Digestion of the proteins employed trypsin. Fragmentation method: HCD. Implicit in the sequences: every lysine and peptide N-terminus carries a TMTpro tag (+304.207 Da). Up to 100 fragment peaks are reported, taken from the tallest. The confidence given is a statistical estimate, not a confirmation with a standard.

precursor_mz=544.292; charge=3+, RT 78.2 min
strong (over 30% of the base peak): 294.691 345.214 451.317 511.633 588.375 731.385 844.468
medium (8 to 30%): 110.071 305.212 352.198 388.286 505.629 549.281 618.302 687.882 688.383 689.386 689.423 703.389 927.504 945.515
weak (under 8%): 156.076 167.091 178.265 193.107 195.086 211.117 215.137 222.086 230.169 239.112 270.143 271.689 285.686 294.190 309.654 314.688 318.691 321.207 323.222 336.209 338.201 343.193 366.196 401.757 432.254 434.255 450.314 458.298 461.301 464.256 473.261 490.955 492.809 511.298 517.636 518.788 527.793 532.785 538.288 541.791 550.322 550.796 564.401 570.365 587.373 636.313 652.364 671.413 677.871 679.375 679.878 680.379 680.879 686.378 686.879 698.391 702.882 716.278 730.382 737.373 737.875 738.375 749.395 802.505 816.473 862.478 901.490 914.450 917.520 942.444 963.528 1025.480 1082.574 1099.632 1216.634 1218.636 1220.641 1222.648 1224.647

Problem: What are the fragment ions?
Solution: y1 (451.32); y2 (588.38); y2++ (294.69); y3 (689.42); y3++ (345.21); y4 (802.51); y4++ (401.76); y5++ (458.30); y6++ (541.79); b1 (434.26); b2 (549.28); b3 (716.28); b5 (942.44); y2-H2O (570.37); y3-H2O (671.41); y3-H2O++ (336.21); y6-H3PO4++ (492.81); y7-H3PO4 (1099.63); y7-H3PO4++ (550.32); b3-H3PO4 (618.30); b4-H3PO4 (731.39); b5-H3PO4 (844.47); b6-H3PO4 (945.52); b6-H2O (1025.48); a5 (914.45); p-H3PO4+++ (511.63); p-H2O+++ (538.29); int. TH-CO (211.12); int. LT (215.14); int. TH (239.11); int. LTH (352.20); immonium H (110.07); intact tag (305.21)

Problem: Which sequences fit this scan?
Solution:
1. EDS(ph)LLTHK (confident)

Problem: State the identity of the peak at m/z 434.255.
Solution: The ion observed at m/z 434.255 is b1. It represents the first residue (E), charge 1+.

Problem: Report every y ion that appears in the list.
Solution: y1, y2, y3, y4, y5 and y6.

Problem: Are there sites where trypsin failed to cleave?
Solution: None present.